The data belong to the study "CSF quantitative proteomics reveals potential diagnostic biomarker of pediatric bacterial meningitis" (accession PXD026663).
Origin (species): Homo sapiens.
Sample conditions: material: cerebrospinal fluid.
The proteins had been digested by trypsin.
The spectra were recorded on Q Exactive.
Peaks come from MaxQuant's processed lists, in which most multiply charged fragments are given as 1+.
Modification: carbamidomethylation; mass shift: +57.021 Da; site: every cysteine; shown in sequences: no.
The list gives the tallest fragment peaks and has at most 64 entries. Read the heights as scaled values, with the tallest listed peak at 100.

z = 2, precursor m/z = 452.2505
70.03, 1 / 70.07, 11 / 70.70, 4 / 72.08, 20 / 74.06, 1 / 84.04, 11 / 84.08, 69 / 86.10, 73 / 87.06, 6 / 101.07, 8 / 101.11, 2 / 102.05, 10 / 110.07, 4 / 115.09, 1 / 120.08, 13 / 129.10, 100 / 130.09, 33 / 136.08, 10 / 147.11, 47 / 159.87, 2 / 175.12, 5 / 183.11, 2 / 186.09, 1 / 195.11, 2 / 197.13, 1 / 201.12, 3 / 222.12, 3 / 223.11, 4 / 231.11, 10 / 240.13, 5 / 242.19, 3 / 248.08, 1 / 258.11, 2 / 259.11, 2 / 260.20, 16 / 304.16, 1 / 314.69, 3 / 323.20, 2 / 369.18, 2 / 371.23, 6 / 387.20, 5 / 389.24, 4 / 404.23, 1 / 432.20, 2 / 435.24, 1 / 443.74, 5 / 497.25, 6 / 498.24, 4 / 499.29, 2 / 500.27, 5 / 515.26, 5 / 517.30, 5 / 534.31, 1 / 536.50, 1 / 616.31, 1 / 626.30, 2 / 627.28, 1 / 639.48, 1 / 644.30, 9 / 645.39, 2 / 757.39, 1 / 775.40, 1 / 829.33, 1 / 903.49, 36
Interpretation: (-17.03)-QFKQELK [99%]
Modifications: cyclisation to pyroglutamate on the N-terminus | Chemical formula: C42H66N10O12 | Monoisotopic mass: 902.4862 Da | Intensity explained: 84% | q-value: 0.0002 | From protein: Beta-1,4-glucuronyltransferase 1 (B4GAT1, O43505) | Taxon: Homo sapiens | Stretches of unproven order: Q1-F2
Peak annotations: [(147.11, "y1"), (260.20, "y2"), (389.24, "y3"), (517.30, "y4"), (645.39, "y5"), (323.20, "y5^2"), (259.11, "b2"), (387.20, "b3"), (515.26, "b4"), (644.30, "b5"), (757.39, "b6"), (129.10, "y1-H2O"), (130.09, "y1-NH3"), (242.19, "y2-H2O"), (371.23, "y3-H2O"), (499.29, "y4-H2O"), (500.27, "y4-NH3"), (314.69, "y5-NH3^2"), (497.25, "b4-H2O"), (498.24, "b4-NH3"), (626.30, "b5-H2O"), (627.28, "b5-NH3"), (84.04, "a1"), (231.11, "a2"), (616.31, "a5"), (443.74, "p-NH3^2"), (903.49, "p"), (258.11, "int. QE"), (404.23, "int. FKQ"), (84.08, "Imm-K-NH3"), (86.10, "Imm-L/I"), (101.07, "Imm-Q"), (101.11, "Imm-K"), (102.05, "Imm-E"), (120.08, "Imm-F")]